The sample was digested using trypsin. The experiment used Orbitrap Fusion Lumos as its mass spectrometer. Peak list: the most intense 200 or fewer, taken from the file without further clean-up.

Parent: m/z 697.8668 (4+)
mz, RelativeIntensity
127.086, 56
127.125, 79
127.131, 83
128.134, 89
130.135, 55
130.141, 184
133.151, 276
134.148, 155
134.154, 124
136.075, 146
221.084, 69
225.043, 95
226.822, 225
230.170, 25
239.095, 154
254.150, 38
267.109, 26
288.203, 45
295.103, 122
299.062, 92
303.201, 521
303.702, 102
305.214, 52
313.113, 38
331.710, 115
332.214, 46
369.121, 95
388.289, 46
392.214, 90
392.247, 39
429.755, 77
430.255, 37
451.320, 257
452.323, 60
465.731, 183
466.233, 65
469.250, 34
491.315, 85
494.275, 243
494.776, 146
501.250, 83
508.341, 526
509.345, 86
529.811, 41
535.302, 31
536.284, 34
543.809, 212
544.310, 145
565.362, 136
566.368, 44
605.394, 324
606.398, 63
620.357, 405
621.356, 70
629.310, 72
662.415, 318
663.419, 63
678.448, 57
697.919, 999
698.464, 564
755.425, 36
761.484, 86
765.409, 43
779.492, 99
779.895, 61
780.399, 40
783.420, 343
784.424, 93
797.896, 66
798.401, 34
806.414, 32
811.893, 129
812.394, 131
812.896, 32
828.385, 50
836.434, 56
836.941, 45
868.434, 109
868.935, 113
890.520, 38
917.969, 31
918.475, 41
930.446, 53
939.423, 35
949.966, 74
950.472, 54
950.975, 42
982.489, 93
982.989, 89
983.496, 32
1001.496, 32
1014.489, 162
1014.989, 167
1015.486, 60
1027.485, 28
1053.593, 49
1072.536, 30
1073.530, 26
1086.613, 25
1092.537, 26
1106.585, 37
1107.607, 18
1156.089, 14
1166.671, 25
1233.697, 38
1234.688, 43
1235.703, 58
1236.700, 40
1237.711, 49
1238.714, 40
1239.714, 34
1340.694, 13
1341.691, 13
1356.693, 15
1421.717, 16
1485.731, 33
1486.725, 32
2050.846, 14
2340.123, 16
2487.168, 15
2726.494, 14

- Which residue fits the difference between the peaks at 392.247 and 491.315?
  The separation is 99.068, consistent with valine (V) at residue mass 99.068.

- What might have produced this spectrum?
  [+304.2071]-SVEYM[+15.9949]AAQGVEHLYEVGPGK[+304.2071]
Confidence: 99%

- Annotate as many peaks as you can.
  y1 at 451.320; y2 at 508.341; y3 at 605.394; y3(2+) at 303.201; y4 at 662.415; y4(2+) at 331.710; y5 at 761.484; y6 at 890.520; y7 at 1053.593; y8 at 1166.671; b1 at 392.247; b2 at 491.315; b3 at 620.357; b4 at 783.420; b6 at 1001.496; b7 at 1072.536; b11 at 1485.731; b12(2+) at 811.893; b13(2+) at 868.434; b14(2+) at 949.966; b15(2+) at 1014.489; b17(2+) at 1092.537; b4-18 at 765.409; b11-64 at 1421.717; a4 at 755.425; internal VGP at 254.150; internal EH at 267.109; imm Y at 136.075; cleaved tag at 305.214; tag reporter at 127.125; tag reporter at 127.131; tag reporter at 128.134; tag reporter at 130.135; tag reporter at 130.141; tag reporter at 133.151; tag reporter at 134.148; tag reporter at 134.154; y3(2+) M+1 at 303.702; y4(2+) M+1 at 332.214; y1 M+1 at 452.323; y2 M+1 at 509.345; y3 M+1 at 606.398; b3 M+1 at 621.356; y4 M+1 at 663.419; b4 M+1 at 784.424; b12(2+) M+1 at 812.394; b12(2+) M+2 at 812.896; b13(2+) M+1 at 868.935; b14(2+) M+1 at 950.472; b14(2+) M+2 at 950.975; b15(2+) M+1 at 1014.989; b15(2+) M+2 at 1015.486; b7 M+1 at 1073.530; b11 M+1 at 1486.725